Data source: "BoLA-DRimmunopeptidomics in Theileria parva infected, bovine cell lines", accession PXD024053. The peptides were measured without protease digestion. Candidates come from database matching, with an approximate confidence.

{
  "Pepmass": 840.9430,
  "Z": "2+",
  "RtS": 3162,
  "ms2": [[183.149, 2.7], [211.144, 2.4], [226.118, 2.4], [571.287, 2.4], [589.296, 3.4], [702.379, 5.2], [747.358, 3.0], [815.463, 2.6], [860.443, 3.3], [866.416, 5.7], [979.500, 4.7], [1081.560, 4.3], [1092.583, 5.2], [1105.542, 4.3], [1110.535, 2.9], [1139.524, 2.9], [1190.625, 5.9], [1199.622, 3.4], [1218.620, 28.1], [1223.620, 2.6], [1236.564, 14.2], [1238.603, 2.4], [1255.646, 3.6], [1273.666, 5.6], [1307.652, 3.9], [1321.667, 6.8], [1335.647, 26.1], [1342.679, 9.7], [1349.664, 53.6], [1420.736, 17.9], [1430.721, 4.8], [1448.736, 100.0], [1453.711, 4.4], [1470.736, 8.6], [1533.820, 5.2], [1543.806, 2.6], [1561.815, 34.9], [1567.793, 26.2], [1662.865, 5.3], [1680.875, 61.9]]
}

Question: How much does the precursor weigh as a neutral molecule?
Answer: 1679.871 Da, calculated as (m/z − 1.00728) × 2.

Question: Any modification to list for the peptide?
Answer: No modification to report.

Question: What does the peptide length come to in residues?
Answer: Number of residues: 14.

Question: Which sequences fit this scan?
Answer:
1) LPQSYLIHEHMVIT, 0.99

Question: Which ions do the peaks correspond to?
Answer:
  183.149 a2+
  211.144 b2+
  226.118 PQ internal
  571.287 b5-H2O+
  589.296 b5+
  702.379 b6+
  815.463 b7+
  866.416 y7+
  979.500 y8+
  1081.560 b9+
  1092.583 y9+
  1190.625 a10+
  1218.620 b10+
  1255.646 y10+
  1321.667 a11+
  1342.679 y11+
  1349.664 b11+
  1420.736 a12+
  1430.721 b12-H2O+
  1448.736 b12+
  1453.711 y12-NH3+
  1470.736 y12+
  1533.820 a13+
  1543.806 b13-H2O+
  1561.815 b13+
  1567.793 y13+
  1680.875 prec+

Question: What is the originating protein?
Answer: Integral membrane protein 2B (ITM2B, Q3T0P7), residues 193 to 206.

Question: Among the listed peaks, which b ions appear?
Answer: b2, b5, b6, b7, b9, b10, b11, b12 and b13.

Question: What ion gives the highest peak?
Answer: Assignment for m/z 1448.736: b12+, i.e. the first 12 residues (LPQSYLIHEHMV), charge 1+.